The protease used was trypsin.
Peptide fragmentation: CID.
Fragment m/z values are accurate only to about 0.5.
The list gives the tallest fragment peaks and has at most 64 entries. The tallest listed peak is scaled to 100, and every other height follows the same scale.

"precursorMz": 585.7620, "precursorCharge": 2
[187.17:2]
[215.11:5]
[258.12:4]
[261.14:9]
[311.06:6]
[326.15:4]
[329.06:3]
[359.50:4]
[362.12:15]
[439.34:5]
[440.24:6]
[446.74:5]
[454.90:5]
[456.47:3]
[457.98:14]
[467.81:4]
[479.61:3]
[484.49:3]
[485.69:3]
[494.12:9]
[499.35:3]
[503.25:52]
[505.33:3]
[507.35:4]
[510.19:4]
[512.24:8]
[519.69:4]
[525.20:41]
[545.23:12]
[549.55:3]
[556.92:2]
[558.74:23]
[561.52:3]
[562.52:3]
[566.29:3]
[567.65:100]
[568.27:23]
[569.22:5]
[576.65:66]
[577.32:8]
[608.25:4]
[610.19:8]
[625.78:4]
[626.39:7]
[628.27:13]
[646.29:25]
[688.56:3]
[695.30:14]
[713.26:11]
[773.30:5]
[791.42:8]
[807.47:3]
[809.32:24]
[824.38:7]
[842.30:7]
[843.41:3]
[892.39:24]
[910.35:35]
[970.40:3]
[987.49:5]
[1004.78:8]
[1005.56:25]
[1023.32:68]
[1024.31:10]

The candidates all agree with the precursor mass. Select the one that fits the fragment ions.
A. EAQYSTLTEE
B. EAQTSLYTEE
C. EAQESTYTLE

C, that is, EAQESTYTLE. Series b and y, matched ions: 4 for A, 4 for B and 14 for C.

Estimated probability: 0.99
Peak labels: 1023.32 (b9), 576.65 (parent-H2O++), 525.20 (y4), 910.35 (b8), 1005.56 (b9-H2O), 646.29 (b6), 809.32 (b7), 892.39 (b8-H2O), 362.12 (y3), 695.30 (y6-H2O), 628.27 (b6-H2O), 545.23 (b5), 713.26 (y6), 1024.31 (b9 13C), 261.14 (y2), 791.42 (b7-H2O), 842.30 (y7), 626.39 (y5), 824.38 (y7-H2O), 440.24 (b4-H2O), 311.06 (b3-H2O), 608.25 (y5-H2O), 329.06 (b3), 843.41 (y7 13C), 970.40 (y8)